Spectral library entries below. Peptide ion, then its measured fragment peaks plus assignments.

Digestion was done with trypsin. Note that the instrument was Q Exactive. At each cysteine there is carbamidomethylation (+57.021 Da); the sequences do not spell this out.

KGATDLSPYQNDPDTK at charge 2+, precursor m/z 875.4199
129.103 262 y_1-18
147.113 73 y_1
173.128 60 int LS-28
199.680 306
201.124 78 int LS
213.087 47 int DP
230.150 76 y_2-18
248.161 549 y_2
268.967 63
314.135 74 int PDT
358.208 77 b_4
442.230 82 y_4-18
455.223 64 b_5-18
460.241 999 y_4
473.234 188 b_5
512.706 59
528.583 55
558.326 49 a_6
575.271 86 y_5
586.319 101 b_6
601.225 47
617.188 51
618.251 213 int PYQND
647.843 65
655.343 147 b_7-18
673.350 555 b_7
689.317 68 y_6
706.295 58
719.397 109
815.458 71
857.482 82
877.467 95
948.500 90
1077.487 750 y_9
1147.497 70 y_10-17
1164.516 135 y_10
1287.437 74
1290.593 500 b_12
1503.685 102
1622.703 82
Confidence: confident, 99%